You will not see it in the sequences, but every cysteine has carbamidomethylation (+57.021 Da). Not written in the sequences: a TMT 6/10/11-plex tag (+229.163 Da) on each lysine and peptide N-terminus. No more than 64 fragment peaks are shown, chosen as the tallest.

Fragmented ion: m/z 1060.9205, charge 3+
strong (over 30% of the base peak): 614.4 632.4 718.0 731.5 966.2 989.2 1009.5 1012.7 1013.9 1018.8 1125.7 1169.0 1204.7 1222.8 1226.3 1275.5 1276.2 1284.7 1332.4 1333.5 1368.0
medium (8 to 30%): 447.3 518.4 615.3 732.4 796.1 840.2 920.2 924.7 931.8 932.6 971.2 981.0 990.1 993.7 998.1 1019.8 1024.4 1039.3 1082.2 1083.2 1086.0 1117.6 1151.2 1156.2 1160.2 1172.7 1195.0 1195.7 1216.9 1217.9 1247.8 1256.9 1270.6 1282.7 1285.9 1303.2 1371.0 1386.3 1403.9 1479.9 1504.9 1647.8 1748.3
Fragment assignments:
y2 +AK: 447.3
y3 +A: 518.4
y4 +N: 632.4
y5 +V: 731.5
y8 +SSL: 1018.8
y9 +W: 1204.7
y23 2+: 1284.7
b3 +RLD: 614.4
b7: 1012.7
b9 +PL: 1222.8
b11 2+ +PD: 718.0
b16 2+: 924.7
b17 2+ +E: 989.2
b18 2+ +W: 1082.2
b19 2+ +S: 1125.7
b20 2+ +S: 1169.0
b22 2+ +LV: 1275.5
b23 2+ +N: 1332.4
b24 2+ +A: 1368.0
y17-H2O 2+: 971.2
b20-H2O 2+: 1160.2
b21-H2O 2+: 1216.9
y16 2+ or y7: 931.8
b3 M+1: 615.3
y5 M+1: 732.4
b7 M+1: 1013.9
y8 M+1: 1019.8
Sequence: RLDPGLMPLPDTAAGLEWSSLVNAAK (very strong, 99%)
Monoisotopic mass: 3179.7419 Da | Intensity explained: 55% | Bond coverage: 13 of 25 | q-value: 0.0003 | Protein's organism: Homo sapiens | Observed mass: 3179.740 Da

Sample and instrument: The biological source of the sample is Homo sapiens. The digesting enzyme was trypsin. The spectra come from Orbitrap Fusion, and fragmentation was by CID. Fragments were measured at unit resolution, so match them within 0.5 m/z.